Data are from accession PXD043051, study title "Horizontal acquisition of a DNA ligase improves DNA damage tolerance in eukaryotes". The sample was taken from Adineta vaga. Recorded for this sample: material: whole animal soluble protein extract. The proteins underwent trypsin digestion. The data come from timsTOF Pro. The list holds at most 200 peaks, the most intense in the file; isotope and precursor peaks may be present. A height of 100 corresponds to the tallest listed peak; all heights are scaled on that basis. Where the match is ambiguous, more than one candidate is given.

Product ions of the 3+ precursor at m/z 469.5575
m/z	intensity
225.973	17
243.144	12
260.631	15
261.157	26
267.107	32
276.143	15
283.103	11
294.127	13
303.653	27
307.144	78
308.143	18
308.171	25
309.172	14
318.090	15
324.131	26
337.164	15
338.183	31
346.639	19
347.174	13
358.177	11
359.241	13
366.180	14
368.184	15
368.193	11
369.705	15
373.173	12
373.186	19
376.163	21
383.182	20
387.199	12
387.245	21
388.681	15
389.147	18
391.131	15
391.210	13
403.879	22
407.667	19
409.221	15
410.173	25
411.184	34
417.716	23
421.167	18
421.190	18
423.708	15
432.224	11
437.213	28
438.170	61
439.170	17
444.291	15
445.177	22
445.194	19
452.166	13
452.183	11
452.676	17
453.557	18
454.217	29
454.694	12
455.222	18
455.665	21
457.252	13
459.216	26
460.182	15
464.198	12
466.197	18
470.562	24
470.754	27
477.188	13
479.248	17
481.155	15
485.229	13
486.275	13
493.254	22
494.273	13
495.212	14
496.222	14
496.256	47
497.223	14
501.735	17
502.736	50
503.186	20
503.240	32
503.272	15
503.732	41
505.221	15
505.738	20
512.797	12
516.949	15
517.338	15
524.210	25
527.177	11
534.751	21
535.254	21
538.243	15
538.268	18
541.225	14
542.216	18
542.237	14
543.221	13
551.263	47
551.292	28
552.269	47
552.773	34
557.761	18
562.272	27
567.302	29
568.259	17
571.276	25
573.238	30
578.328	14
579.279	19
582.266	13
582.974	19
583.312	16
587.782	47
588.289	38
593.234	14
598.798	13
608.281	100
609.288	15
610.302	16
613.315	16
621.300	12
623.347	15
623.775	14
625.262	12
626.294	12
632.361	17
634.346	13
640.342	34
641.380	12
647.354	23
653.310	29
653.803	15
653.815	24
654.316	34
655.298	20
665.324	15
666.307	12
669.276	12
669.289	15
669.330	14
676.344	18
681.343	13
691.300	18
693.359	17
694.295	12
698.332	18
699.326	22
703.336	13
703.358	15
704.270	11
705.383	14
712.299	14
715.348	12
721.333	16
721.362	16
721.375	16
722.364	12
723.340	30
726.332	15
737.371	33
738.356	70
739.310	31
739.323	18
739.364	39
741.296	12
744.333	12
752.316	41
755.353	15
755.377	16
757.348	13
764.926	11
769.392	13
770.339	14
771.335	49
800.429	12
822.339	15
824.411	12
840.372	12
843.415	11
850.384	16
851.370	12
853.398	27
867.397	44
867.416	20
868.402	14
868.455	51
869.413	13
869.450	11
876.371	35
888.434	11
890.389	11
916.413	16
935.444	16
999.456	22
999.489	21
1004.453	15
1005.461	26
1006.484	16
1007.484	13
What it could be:
  TMAVHEGNIFC[+57.0215]K | 0.99
Molecular formula: C60H95N17O18S2 | Theoretical neutral mass: 1405.6482 Da | Mass error: +1.7 ppm | Backbone bonds with an ion: 9 of 11 | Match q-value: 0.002 | Neutral mass: 1405.651 Da | Specificity: one end was not made by the enzyme | Order not shown by the fragments: A3-V4, C11-K12
Fragment annotation:
307.144: y2
454.217: y3
567.302: y4
681.343: y5
738.356: y6
867.397: y7
1004.453: y8
502.736: y8²⁺
587.782: y10²⁺
653.310: y11²⁺
726.332: b7
840.372: b8
721.333: y6-NH3
850.384: y7-NH3
579.279: y10-NH3²⁺
935.444: b9-H2O
276.143: a3
698.332: a7
455.222: y3+i
503.240: y8²⁺+i
653.815: y11²⁺+i
654.316: y11²⁺+2i
739.364: y6+i
868.402: y7+i
869.413: y7+2i